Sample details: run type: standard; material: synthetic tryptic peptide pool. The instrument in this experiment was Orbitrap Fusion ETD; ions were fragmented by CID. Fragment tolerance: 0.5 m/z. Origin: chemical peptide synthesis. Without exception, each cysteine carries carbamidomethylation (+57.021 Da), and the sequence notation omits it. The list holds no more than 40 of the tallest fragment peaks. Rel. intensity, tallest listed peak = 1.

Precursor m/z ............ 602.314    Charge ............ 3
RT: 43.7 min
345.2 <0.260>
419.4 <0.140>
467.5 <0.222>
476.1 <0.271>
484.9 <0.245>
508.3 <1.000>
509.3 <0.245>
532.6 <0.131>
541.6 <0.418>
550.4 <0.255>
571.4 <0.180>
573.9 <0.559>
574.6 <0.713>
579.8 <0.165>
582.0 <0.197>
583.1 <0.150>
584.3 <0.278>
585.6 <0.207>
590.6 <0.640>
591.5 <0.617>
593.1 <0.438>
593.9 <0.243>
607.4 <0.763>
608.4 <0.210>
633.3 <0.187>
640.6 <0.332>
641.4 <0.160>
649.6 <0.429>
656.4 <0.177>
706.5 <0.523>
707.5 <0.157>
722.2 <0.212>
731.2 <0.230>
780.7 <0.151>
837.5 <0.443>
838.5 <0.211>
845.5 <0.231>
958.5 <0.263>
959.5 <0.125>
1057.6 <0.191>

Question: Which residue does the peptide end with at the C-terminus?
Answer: Arginine [R].

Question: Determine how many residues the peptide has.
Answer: Its length is 14 residues.

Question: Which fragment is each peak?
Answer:
345.2,y3
419.4,y7++
484.9,b7++
508.3,y4
509.3,y4 iso1
550.4,b8++
607.4,y5
649.6,b10++
706.5,y6
707.5,y6 iso1
731.2,b11++
780.7,b12++
837.5,y7
838.5,y7 iso1

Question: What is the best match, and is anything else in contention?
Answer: QKFWNTYMVVYVAR
Match probability: 99%